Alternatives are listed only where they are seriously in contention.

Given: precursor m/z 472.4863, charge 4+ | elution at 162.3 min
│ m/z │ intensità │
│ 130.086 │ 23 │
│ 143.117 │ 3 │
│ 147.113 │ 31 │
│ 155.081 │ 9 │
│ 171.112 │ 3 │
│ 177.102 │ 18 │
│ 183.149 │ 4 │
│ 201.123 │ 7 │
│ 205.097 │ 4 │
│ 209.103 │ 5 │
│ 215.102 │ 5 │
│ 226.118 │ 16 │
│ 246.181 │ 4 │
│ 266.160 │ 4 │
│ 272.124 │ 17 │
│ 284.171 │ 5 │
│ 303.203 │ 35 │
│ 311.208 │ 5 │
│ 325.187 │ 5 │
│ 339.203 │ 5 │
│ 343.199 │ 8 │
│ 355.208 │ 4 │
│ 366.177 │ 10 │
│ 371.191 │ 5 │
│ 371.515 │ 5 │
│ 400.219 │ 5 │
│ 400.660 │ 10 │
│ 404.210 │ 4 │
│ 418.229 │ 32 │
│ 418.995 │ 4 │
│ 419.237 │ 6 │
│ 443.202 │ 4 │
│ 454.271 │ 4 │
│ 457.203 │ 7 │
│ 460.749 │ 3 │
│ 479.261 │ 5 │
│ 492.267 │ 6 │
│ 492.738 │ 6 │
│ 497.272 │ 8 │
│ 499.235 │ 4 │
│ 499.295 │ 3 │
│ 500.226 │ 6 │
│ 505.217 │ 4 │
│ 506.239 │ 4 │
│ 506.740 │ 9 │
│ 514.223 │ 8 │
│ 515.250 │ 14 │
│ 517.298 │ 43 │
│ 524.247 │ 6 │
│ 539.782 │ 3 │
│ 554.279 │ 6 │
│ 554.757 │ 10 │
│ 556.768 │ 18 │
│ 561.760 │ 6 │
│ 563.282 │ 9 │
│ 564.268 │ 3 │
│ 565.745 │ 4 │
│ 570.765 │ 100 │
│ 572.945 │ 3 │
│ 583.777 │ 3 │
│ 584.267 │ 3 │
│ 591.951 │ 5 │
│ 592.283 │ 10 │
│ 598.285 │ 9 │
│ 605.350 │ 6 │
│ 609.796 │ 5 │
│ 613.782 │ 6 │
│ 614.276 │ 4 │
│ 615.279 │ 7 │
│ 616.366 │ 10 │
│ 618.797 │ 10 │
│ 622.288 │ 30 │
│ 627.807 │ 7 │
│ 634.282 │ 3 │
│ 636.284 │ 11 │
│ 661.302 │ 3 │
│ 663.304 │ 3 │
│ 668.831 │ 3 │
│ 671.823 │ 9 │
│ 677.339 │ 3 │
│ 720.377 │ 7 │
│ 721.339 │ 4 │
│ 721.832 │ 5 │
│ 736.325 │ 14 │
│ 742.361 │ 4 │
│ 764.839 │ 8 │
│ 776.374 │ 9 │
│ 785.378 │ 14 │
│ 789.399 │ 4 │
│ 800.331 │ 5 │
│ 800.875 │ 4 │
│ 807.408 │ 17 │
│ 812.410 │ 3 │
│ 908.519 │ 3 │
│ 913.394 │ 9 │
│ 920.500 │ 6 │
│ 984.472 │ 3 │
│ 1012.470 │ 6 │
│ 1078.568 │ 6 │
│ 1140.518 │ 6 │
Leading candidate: not identified

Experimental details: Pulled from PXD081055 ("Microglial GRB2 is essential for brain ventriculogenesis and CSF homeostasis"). Organism of origin: Mus musculus. The digesting enzyme was trypsin. Mass spectrometer Q Exactive Plus, fragmentation HCD.